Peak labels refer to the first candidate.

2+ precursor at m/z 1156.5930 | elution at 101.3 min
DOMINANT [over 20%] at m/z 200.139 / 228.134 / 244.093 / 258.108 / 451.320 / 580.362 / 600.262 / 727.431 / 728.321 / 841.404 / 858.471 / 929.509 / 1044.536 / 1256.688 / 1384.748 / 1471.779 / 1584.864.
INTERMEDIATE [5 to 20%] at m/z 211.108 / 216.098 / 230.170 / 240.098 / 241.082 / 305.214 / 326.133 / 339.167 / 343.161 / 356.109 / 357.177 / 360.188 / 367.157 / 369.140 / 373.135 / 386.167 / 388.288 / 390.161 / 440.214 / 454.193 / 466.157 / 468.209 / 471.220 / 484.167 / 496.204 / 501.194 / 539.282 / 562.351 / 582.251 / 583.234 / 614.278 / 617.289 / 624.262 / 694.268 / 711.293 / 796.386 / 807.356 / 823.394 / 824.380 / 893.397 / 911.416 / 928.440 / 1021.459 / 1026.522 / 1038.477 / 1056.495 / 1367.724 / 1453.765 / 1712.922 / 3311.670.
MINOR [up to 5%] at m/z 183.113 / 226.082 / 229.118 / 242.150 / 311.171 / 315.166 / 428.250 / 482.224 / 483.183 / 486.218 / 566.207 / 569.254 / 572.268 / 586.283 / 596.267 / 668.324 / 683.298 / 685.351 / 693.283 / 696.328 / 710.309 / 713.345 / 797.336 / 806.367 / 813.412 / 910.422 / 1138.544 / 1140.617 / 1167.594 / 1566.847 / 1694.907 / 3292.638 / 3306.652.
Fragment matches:
451.320 y1
580.362 y2
727.431 y3
858.471 y4
929.509 y5
1044.536 y6
1256.688 y8
1384.748 y9
1471.779 y10
1584.864 y11
1712.922 y12
228.134 b2
343.161 b3
471.220 b4
600.262 b5
728.321 b6
841.404 b7
928.440 b8
1056.495 b9
562.351 y2-H2O
1026.522 y6-H2O
1367.724 y9-NH3
1453.765 y10-H2O
1566.847 y11-H2O
1694.907 y12-H2O
211.108 b2-NH3
326.133 b3-NH3
454.193 b4-NH3
582.251 b5-H2O
583.234 b5-NH3
710.309 b6-H2O
711.293 b6-NH3
823.394 b7-H2O
824.380 b7-NH3
910.422 b8-H2O
911.416 b8-NH3
1038.477 b9-H2O
1138.544 b10-NH3
200.139 a2
315.166 a3
572.268 a5
813.412 a7
216.098 int. SQ
229.118 int. LD
240.098 int. QE-H2O
242.150 int. QL
244.093 int. DQ
258.108 int. QE
357.177 int. LDQ
373.135 int. DQE
386.167 int. QEQ
428.250 int. LSQV
486.218 int. LDQE
501.194 int. DQEQ
305.214 whole tag
Matches:
  NLDQEQLSQVLDAMFEK[+304.2071], 0.99
Mods: a TMTpro tag on K17
Mass error: +1.0 ppm
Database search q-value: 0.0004
Protein match: cAMP-dependent protein kinase type II-alpha regulatory subunit (Prkar2a, P12368)
Location: 139-155
Organism: Rattus norvegicus
Order not shown by the fragments: N1-L2, V10-L11

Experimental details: Species of origin: Rattus norvegicus. Sample conditions: material: hippocampus; time: young adult (8 weeks old at start); tmt mix: ethanol gavage and water gavage rats; fraction: 22. Protease for the digest: trypsin. The instrument in this experiment was Q Exactive HF.